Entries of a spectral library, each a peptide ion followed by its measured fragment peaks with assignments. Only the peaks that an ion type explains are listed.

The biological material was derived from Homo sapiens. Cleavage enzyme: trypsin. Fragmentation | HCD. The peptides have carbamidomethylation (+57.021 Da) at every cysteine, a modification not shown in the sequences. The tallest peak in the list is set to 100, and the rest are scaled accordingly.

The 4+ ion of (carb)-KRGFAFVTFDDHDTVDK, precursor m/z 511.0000
110.0723	7	Imm-H
120.0813	100	Imm-F
129.1026	29	y1-H2O
130.0866	19	y1-NH3
147.1131	30	y1
173.1288	11	int(VT-CO)
201.1239	10	int(VT)
219.1493	12	int(FV-CO)
221.1288	32	int(TF-CO)
247.1441	3	int(FV)
249.1235	7	int(TF)
253.0940	3	int(DH)
262.1396	17	y2
318.1791	2	int(AFV)
462.2552	7	y4
504.3008	6	a4
532.2966	16	b4
575.3418	14	a5
577.2817	6	y5
586.3027	3	b5-NH3
603.3360	38	b5
714.3409	7	y6
722.4100	14	a6
733.3787	5	b6-NH3
750.4063	36	b6
829.3637	3	y7
944.3934	18	y8
1091.4666	7	y9
1192.5189	3	y10
Reliability: 0.98